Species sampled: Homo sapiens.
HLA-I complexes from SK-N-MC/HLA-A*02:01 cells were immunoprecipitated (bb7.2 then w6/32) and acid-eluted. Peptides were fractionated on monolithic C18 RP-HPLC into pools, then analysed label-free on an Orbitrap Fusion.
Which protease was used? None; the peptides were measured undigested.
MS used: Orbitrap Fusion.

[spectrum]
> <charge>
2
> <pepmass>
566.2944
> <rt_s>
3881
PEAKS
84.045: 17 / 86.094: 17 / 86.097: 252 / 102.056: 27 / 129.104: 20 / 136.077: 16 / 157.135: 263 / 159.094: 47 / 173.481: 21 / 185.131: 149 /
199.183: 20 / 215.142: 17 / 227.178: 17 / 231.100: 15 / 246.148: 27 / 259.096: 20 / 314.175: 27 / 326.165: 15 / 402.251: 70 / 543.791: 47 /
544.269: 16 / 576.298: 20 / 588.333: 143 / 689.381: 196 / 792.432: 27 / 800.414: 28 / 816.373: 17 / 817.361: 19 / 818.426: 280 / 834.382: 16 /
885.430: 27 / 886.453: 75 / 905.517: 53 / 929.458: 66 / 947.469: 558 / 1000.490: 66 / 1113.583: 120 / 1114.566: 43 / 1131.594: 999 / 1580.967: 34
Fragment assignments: y2 +NL 246.148, y3 +R 402.251, y4 +W 588.333, y5 +T 689.381, y6 +E 818.426, y7 +E 947.469, b2 +AL 185.131, b3 +E 314.175, b5 +ET 544.269, b7 +WR 886.453, b8 +N 1000.490, y6-18 800.414, y7-18 929.458, a2 157.135, p 1131.594, int(ET) 231.100, int(EE) 259.096, immonium E-18 84.045, immonium L/I 86.097, immonium E 102.056, immonium W 159.094
Ranked matches:
1. ALEETWRNL - 0.99
Mods: none | Formula: C50H78N14O16 | Precursor mass error: +2.0 ppm | Cleavages seen: 7 of 8 | Source protein: Spectrin alpha chain, non-erythrocytic 1 (SPTAN1, Q13813) | Species: Homo sapiens | Measured neutral mass: 1130.574 Da | Residues whose order the peaks leave open: A1-L2